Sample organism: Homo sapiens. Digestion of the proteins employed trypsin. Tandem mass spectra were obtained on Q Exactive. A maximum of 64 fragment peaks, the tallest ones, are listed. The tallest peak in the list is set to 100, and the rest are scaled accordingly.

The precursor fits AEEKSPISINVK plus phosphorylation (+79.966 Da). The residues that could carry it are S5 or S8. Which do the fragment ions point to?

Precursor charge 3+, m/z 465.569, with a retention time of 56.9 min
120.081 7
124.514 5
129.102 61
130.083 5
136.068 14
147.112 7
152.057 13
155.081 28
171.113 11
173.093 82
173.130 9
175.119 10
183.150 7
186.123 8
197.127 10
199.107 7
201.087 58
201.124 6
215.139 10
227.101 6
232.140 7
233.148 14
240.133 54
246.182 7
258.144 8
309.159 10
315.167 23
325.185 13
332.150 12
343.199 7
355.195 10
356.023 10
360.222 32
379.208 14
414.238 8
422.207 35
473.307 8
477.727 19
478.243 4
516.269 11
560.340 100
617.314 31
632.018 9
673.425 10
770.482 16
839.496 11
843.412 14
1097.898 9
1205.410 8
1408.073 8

There is a fit between y5 at 560.340, y6 at 673.425 and y7 at 770.482 and S5, and none between y5 at 560.340, y6 at 673.425 and y7 at 770.482 and S8. S5 bears the modification, and the peptide is AEEKS(ph)PISINVK.

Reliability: 99%
Fragment annotation:
| m/z | ion |
|---|---|
| 129.102 | y1-18 |
| 147.112 | y1 |
| 173.093 | a2 |
| 201.087 | b2 |
| 246.182 | y2 |
| 315.167 | int(SIN) |
| 343.199 | y3-17 |
| 360.222 | y3 |
| 473.307 | y4 |
| 560.340 | y5 |
| 673.425 | y6 |
| 770.482 | y7 |
| 839.496 | y8-98 |